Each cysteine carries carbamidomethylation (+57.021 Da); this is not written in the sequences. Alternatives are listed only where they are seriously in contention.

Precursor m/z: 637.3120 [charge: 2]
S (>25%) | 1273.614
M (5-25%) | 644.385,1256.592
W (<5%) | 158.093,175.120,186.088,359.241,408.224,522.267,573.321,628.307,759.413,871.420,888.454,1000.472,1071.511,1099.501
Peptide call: NAAEEDREALR
Match confidence: 99%
Could also be: -
Mods: none; Calculated monoisotopic mass: 1272.6058 Da; Mass error: +2.8 ppm; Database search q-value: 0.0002; Precursor neutral mass: 1272.609 Da; Order taken from the database: N1-A2, A3-E4, R7-E8, A9-L10
Ion assignments:
175.120: y1
359.241: y3
644.385: y5
759.413: y6
888.454: y7
186.088: b2
1099.501: b10
1000.472: y8-NH3
1071.511: y9-NH3
158.093: a2
628.307: precursor-H2O++
1273.614: precursor

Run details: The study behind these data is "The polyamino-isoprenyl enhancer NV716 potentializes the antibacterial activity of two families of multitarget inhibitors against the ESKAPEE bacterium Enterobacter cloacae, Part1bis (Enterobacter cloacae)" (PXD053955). Biological source: Enterobacter cloacae. Sample details: strain: ATCC 23355; material: cell lysate; extract: streptavidin enrichment of click-labelled proteins. The peptides result from digestion with trypsin. Recorded on Q Exactive Plus. Fragment peaks have been charge-reduced to 1+ wherever their charge could be determined.